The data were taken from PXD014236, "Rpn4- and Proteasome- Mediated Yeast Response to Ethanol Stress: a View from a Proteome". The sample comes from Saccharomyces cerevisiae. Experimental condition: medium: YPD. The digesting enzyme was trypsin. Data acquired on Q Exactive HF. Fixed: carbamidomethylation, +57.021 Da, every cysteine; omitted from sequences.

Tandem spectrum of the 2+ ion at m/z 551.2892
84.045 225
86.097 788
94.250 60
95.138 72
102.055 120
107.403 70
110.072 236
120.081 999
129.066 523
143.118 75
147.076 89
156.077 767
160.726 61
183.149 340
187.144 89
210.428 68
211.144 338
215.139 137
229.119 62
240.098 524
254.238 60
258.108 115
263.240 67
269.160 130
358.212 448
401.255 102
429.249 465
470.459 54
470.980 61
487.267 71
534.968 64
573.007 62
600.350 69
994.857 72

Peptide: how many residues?
Residue count: 9.

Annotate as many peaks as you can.
y1 +H = 156.077 | y2 +I = 269.160 | y4 +FA = 487.267 | y5 +L = 600.350 | b2 +EQ = 258.108 | b2-H2O = 240.098 | a1 = 102.055 | internal PL-CO = 183.149 | internal PL = 211.144 | internal FPL = 358.212 | internal PLFA = 429.249 | E-H2O immonium = 84.045 | L/I immonium = 86.097 | H immonium = 110.072 | F immonium = 120.081

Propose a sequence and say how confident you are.
EQFPLFAIH
Certainty: 99%
Lower-ranked matches: n/a